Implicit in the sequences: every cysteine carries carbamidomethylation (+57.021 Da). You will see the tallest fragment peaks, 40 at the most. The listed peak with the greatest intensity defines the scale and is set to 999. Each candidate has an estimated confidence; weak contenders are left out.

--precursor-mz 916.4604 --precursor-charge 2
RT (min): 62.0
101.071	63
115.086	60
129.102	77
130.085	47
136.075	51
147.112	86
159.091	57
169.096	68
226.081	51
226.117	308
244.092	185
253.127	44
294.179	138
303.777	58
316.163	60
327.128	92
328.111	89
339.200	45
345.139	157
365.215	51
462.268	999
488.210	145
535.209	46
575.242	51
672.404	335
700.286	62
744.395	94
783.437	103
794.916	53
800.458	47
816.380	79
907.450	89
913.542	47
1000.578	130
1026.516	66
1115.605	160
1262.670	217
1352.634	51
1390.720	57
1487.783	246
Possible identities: {"QDTPQFDSIQPIPAFK": 0.99}
Mods: none; Chemical formula: C84H126N20O26; Monoisotopic mass: 1830.9152 Da; Error: -4.9 ppm; Order not fixed by the main ion series: Q1-D2, P11-I12
Fragment annotation: a1+ (101.07), y1-H2O+ (129.10), y1-NH3+ (130.09), y1+ (147.11), int. PA (169.10), b2-H2O+ (226.08), int. PQ (226.12), b2+ (244.09), y2+ (294.18), int. PAF (316.16), b3-H2O+ (327.13), b3-NH3+ (328.11), int. IQP (339.20), b3+ (345.14), y3+ (365.22), y4+ (462.27), int. PQFD (488.21), int. PQFDS (575.24), y6+ (672.40), b6-NH3+ (700.29), y13++ (744.40), y7-NH3+ (783.44), y14++ (794.92), y7+ (800.46), precursor-H2O++ (907.45), y8+ (913.54), y9+ (1000.58), y10+ (1115.61), y11+ (1262.67), b12-H2O+ (1352.63), y12+ (1390.72), y13+ (1487.78)

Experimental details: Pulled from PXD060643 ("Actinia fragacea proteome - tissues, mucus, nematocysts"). Species of origin: Actinia fragacea. Experimental condition: extract: SDT buffer protein extract, trypsin digest. Cleavage enzyme: trypsin. The fragmentation method was HCD, and the measurements were made on Q Exactive HF.